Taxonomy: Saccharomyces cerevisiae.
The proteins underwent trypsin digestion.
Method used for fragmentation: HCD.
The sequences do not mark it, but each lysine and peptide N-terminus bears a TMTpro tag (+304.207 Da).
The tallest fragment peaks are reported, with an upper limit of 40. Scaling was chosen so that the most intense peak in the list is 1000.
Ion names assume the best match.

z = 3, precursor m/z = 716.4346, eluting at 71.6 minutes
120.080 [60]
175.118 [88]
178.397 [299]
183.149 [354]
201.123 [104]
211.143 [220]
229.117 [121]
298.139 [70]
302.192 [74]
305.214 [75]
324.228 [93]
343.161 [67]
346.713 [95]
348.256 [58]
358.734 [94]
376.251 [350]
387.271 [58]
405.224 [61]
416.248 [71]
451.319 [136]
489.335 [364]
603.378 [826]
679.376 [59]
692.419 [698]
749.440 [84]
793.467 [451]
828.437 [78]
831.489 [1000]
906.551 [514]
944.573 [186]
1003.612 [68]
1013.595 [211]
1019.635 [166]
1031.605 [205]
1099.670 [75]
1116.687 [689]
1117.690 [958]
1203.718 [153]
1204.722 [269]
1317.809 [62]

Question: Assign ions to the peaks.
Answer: 175.118 [y1 +R], 387.271 [y3 +VI], 692.419 [y6 +PAH], 346.713 [y6²⁺], 793.467 [y7 +T], 906.551 [y8 +L], 1019.635 [y9 +I], 1116.687 [y10 +P], 1203.718 [y11 +S], 376.251 [b1 +A], 489.335 [b2 +I], 603.378 [b3 +N], 831.489 [b5 +ID], 944.573 [b6 +L], 1031.605 [b7 +S], 1099.670 [y10-NH3], 1013.595 [b7-H2O], 348.256 [a1], 1003.612 [a7], 183.149 [internal-PI-CO], 201.123 [internal-LS], 211.143 [internal-PI], 229.117 [internal-ID], 324.228 [internal-PIL], 343.161 [internal-NID], 405.224 [internal-PAHV], 305.214 [whole tag], 1117.690 [y10 13C]

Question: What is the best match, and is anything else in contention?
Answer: AINIDLSPILTPAHVIR [99%]

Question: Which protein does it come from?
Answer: Glutamate synthase [NADH] (GLT1, Q12680), residues 1261 to 1277.

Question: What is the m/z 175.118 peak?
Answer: What appears at m/z 175.118 is y1, namely the last residue (R), charge 1+.

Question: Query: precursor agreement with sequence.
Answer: Against the calculated m/z of 716.4339, the error is +1.0 ppm.